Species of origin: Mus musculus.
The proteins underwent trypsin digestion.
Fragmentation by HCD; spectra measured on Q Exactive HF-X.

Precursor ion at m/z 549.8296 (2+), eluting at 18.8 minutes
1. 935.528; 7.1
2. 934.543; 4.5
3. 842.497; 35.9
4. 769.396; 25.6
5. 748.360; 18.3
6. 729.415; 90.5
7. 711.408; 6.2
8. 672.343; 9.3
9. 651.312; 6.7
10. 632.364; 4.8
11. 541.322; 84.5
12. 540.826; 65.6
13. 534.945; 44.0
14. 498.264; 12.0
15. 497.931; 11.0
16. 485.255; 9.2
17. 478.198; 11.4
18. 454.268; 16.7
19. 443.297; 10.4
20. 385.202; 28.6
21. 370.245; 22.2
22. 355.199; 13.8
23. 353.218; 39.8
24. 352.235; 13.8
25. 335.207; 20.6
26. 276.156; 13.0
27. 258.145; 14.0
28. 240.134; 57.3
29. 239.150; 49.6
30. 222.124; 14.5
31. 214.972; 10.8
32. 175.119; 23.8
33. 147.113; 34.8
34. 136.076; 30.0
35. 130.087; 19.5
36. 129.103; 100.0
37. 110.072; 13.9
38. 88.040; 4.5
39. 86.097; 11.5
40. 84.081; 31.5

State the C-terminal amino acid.
Lysine, i.e. K.

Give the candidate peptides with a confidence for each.
QKLPEKVEK
Certainty: very high
Next best: nothing close

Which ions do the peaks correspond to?
147.113 (y1), 276.156 (y2), 632.364 (y5), 729.415 (y6), 842.497 (y7), 370.245 (b3), 129.103 (y1-H2O), 130.087 (y1-NH3), 258.145 (y2-H2O), 711.408 (y6-H2O), 239.150 (b2-H2O), 240.134 (b2-NH3), 352.235 (b3-H2O), 353.218 (b3-NH3), 934.543 (b8-H2O), 935.528 (b8-NH3), 540.826 (prec-H2O^2+), 541.322 (prec-NH3^2+), 355.199 (internal-PEK), 454.268 (internal-PEKV), 84.081 (immonium K-NH3), 86.097 (immonium L/I)

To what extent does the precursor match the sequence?
Using the theoretical m/z of 549.8295, one obtains an error of +0.2 ppm.

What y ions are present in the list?
y1, y2, y5, y6 and y7.

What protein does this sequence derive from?
Ankyrin repeat domain-containing protein 11 (Ankrd11, E9Q4F7), residues 1230 to 1238.

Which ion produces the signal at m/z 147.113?
mz=147.113; ion=y1; description=the last residue (K), charge 1+